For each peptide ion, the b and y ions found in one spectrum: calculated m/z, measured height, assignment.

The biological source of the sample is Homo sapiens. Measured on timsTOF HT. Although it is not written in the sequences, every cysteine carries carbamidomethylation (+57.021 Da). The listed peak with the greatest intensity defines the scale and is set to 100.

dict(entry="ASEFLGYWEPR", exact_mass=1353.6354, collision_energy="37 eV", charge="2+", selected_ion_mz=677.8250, ions=[(272.17, 80.2, "y2"), (288.12, 60.5, "b3"), (401.21, 44.4, "y3"), (435.19, 95.1, "b4"), (548.27, 46.9, "b5"), (587.29, 100.0, "y4"), (605.29, 65.4, "b6"), (750.36, 39.5, "y5"), (768.36, 48.1, "b7"), (807.38, 92.6, "y6"), (920.46, 48.1, "y7"), (1067.53, 74.1, "y8")])

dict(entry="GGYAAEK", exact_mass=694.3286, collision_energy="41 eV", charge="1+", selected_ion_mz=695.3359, ions=[(278.11, 59.4, "b3"), (347.19, 43.0, "y3"), (349.15, 100.0, "b4"), (418.23, 66.9, "y4"), (420.19, 14.3, "b5"), (549.23, 64.9, "b6"), (581.29, 67.8, "y5")])

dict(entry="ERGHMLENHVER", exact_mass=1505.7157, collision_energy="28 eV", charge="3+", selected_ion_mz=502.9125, ions=[(403.23, 100.0, "y3"), (480.23, 87.1, "b4"), (540.29, 63.5, "y4"), (654.33, 74.1, "y5"), (783.37, 68.2, "y6")])

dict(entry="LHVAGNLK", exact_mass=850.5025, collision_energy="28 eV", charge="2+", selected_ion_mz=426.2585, ions=[(251.15, 15.5, "b2"), (260.20, 8.9, "y2"), (350.22, 15.4, "b3"), (374.24, 5.3, "y3"), (421.26, 8.4, "b4"), (431.26, 36.3, "y4"), (478.28, 3.3, "b5"), (502.30, 40.7, "y5"), (592.32, 22.5, "b6"), (601.37, 100.0, "y6"), (705.40, 7.3, "b7"), (738.43, 14.9, "y7")])

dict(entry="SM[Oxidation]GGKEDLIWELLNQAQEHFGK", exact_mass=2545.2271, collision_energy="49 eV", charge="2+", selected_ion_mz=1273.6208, ions=[(351.20, 39.1, "y3"), (477.21, 37.6, "b5"), (488.26, 92.5, "y4"), (606.26, 100.0, "b6"), (617.30, 22.6, "y5"), (721.28, 75.9, "b7"), (745.36, 21.1, "y6"), (816.40, 23.3, "y7"), (834.37, 33.1, "b8"), (944.46, 33.8, "y8"), (947.45, 45.1, "b9"), (1058.50, 37.6, "y9"), (1133.53, 24.1, "b10"), (1171.59, 30.1, "y10"), (1284.67, 28.6, "y11"), (1375.66, 32.3, "b12"), (1488.74, 35.3, "b13"), (1599.79, 50.4, "y13")])

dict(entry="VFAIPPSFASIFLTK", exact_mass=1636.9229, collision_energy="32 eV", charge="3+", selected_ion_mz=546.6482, ions=[(247.14, 59.4, "b2"), (318.18, 100.0, "b3"), (361.24, 40.6, "y3"), (431.27, 35.2, "b4"), (463.77, 46.7, "y8++"), (508.31, 24.2, "y4"), (555.81, 41.8, "y10++"), (604.34, 59.4, "y11++"), (621.40, 40.6, "y5"), (708.43, 37.6, "y6"), (712.40, 25.5, "b7"), (779.47, 23.0, "y7"), (859.47, 24.9, "b8"), (926.53, 29.7, "y8"), (1013.57, 35.8, "y9"), (1110.62, 32.7, "y10"), (1207.67, 29.1, "y11")])

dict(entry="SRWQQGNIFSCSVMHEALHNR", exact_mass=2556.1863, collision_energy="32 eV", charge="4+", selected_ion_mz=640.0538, ions=[(244.14, 6.3, "b2"), (279.64, 12.9, "b4++"), (289.16, 6.7, "y2"), (343.67, 6.7, "b5++"), (370.20, 9.9, "y6++"), (372.18, 19.2, "b6++"), (426.22, 22.5, "y3"), (429.20, 19.2, "b7++"), (430.22, 11.8, "b3"), (438.73, 13.9, "y7++"), (485.75, 24.2, "b8++"), (504.25, 10.0, "y8++"), (539.30, 28.4, "y4"), (553.78, 14.4, "y9++"), (558.28, 27.4, "b4"), (559.28, 5.0, "b9++"), (597.30, 34.2, "y10++"), (602.80, 10.4, "b10++"), (610.34, 42.1, "y5"), (677.31, 33.7, "y11++"), (686.34, 60.1, "b5"), (720.83, 87.6, "y12++"), (726.33, 5.5, "b12++"), (739.38, 48.9, "y6"), (743.36, 49.7, "b6"), (794.36, 100.0, "y13++"), (841.38, 3.4, "b14++"), (850.90, 40.3, "y14++"), (857.40, 91.0, "b7"), (876.44, 37.6, "y7"), (907.92, 14.8, "y15++"), (936.44, 11.4, "y16++"), (970.49, 28.7, "b8"), (1000.46, 8.3, "y17++"), (1007.48, 22.0, "y8"), (1106.55, 6.5, "y9"), (1117.55, 7.4, "b9"), (1193.58, 4.8, "y10"), (1204.59, 6.0, "b10"), (1353.61, 6.5, "y11"), (1440.65, 4.0, "y12")])

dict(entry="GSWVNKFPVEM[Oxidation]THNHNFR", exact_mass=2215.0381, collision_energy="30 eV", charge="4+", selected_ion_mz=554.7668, ions=[(412.70, 63.4, "y6++"), (458.74, 95.6, "b8++"), (536.74, 86.6, "y8++"), (573.29, 75.0, "y4"), (601.26, 100.0, "y9++"), (650.80, 87.5, "y10++"), (687.33, 26.8, "y5"), (699.32, 33.9, "y11++"), (772.86, 43.8, "y12++"), (819.41, 37.5, "b7"), (824.39, 30.3, "y6"), (925.44, 26.8, "y7"), (1201.52, 25.9, "y9")])

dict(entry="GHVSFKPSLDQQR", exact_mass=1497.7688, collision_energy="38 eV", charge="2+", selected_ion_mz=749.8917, ions=[(294.16, 68.2, "b3"), (381.19, 100.0, "b4"), (431.24, 54.5, "y3"), (528.26, 84.1, "b5"), (656.35, 53.4, "b6"), (843.43, 50.0, "y7"), (971.53, 43.2, "y8"), (1118.60, 48.9, "y9")])

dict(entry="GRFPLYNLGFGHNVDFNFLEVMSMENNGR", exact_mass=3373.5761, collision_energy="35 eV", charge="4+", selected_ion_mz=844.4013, ions=[(469.69, 85.0, "y8++"), (571.34, 58.0, "b5"), (589.27, 60.0, "y5"), (807.34, 58.0, "y7"), (844.38, 100.0, "y14++"), (844.42, 59.0, "b15++"), (917.95, 37.0, "b16++"), (938.38, 41.0, "y8"), (974.98, 40.0, "b17++"), (1048.51, 49.0, "b18++"), (1105.05, 40.0, "b19++"), (1166.49, 61.0, "y10"), (1169.57, 74.0, "b20++"), (1219.11, 56.0, "b21++")])

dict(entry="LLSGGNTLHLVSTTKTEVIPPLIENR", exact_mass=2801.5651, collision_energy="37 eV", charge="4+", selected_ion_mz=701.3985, ions=[(289.16, 46.4, "y2"), (314.21, 80.4, "b3"), (371.22, 60.7, "y6++"), (418.20, 59.8, "y3"), (419.74, 100.0, "y7++"), (531.29, 50.9, "y4"), (542.29, 55.4, "b6"), (644.37, 63.4, "y5"), (697.89, 90.2, "b14++"), (741.43, 32.2, "y6"), (756.43, 84.8, "b8"), (838.48, 80.4, "y7"), (849.48, 40.2, "y15++"), (876.98, 81.2, "b17++"), (899.01, 31.2, "y16++"), (926.51, 41.1, "b18++"), (951.56, 46.4, "y8"), (955.55, 67.9, "y17++"), (1006.57, 37.5, "b10"), (1024.08, 50.9, "y18++"), (1050.63, 24.1, "y9"), (1105.64, 68.8, "b11"), (1179.67, 24.1, "y10")])

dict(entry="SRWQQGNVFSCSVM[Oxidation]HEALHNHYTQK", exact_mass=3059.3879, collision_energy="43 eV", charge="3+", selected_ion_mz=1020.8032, ions=[(376.22, 100.0, "y3"), (539.28, 98.0, "y4"), (676.34, 43.0, "y5"), (790.38, 58.0, "y6"), (956.47, 31.0, "b8"), (975.42, 35.0, "b16++"), (979.44, 73.0, "y16++"), (1103.54, 46.0, "b9"), (1193.03, 37.0, "b20++")])